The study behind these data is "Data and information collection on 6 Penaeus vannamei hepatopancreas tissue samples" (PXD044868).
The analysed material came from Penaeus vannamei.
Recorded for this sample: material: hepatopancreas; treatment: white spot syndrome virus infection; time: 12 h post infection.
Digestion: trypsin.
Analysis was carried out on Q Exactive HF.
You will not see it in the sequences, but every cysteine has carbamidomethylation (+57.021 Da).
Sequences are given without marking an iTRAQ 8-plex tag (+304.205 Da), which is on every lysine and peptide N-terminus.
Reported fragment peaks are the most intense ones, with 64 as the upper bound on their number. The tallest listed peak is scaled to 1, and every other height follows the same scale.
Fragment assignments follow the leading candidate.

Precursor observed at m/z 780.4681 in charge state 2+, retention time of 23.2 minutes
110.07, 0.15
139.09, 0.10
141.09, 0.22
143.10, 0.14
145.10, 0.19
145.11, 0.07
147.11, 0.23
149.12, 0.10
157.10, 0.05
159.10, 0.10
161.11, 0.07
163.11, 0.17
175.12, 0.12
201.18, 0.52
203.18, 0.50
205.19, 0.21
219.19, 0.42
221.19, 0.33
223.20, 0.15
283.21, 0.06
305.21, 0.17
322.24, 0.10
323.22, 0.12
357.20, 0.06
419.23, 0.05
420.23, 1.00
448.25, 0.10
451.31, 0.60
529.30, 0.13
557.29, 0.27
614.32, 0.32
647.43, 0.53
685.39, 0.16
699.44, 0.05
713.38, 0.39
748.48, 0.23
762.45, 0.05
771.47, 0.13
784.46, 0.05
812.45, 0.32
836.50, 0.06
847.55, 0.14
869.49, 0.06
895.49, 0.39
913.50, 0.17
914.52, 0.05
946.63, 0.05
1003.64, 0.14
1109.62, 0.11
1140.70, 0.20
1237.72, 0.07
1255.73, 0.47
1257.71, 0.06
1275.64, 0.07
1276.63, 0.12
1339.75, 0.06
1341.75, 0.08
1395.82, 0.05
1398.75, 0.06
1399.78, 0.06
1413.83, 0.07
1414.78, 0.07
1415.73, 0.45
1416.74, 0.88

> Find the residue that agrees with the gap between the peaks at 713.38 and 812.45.
The peaks are 99.07 apart, matching valine (V) with residue mass 99.07.

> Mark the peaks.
{"y1": 451.31, "y3": 647.43, "y4": 748.48, "y5": 847.55, "y6": 946.63, "y7": 1003.64, "y8": 1140.70, "b1": 420.23, "b2": 557.29, "b3": 614.32, "b4": 713.38, "b4 2+": 357.20, "b5": 812.45, "b6": 913.50, "b8": 1109.62, "b6-H2O": 895.49, "b6-H2O 2+": 448.25, "a2": 529.30, "a4": 685.39, "a5": 784.46, "precursor-H2O 2+": 771.47, "internal GV": 157.10, "immonium H": 110.07}

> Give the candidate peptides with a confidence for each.
DHGVVTPVK
Confidence: secure

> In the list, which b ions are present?
b1, b2, b3, b4, b5, b6 and b8.

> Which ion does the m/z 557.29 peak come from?
Ion b2 is the peak at m/z 557.29: the first 2 residues (DH), charge 1+.

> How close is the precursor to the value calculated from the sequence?
The calculated value is m/z 780.4719, and the resulting error is -4.9 ppm.